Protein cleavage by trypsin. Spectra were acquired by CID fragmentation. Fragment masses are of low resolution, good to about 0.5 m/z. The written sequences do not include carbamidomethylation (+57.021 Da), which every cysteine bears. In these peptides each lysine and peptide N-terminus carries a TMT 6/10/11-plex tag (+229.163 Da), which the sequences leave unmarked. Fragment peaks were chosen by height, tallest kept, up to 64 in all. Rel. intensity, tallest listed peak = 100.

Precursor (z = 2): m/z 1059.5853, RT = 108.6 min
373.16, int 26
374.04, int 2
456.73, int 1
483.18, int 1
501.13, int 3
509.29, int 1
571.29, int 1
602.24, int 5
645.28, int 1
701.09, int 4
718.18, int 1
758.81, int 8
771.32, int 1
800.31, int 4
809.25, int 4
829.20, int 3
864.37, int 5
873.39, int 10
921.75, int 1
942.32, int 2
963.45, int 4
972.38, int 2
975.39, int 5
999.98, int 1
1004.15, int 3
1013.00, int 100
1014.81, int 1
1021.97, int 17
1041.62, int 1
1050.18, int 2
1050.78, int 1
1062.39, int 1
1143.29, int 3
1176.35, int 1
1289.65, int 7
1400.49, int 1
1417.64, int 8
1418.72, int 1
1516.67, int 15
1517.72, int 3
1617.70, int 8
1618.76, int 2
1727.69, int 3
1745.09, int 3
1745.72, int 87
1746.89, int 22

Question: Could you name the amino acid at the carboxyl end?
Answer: G = glycine.

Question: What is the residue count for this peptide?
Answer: Residue count: 18.

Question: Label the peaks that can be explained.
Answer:
m/z 373.16: y4
m/z 501.13: y5
m/z 602.24: y6
m/z 701.09: y7
m/z 829.20: y8
m/z 1143.29: y11
m/z 975.39: b7
m/z 1289.65: b10
m/z 1417.64: b11
m/z 1516.67: b12
m/z 1617.70: b13
m/z 1745.72: b14
m/z 1727.69: b14-H2O
m/z 374.04: y4 isotope
m/z 1418.72: b11 isotope
m/z 1517.72: b12 isotope
m/z 1618.76: b13 isotope
m/z 1746.89: b14 isotope

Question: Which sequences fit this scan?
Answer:
1. LLDFGSLSNLQVTQPTVG (99%)

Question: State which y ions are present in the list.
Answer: y4, y5, y6, y7, y8 and y11.

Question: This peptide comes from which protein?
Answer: Small ribosomal subunit protein eS17 (Rps17, P63276), residues 108 to 125.

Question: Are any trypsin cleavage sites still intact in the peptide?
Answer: It has none.

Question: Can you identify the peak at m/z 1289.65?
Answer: The peak at m/z 1289.65 comes from b10, that is, the first 10 residues (LLDFGSLSNL), charge 1+.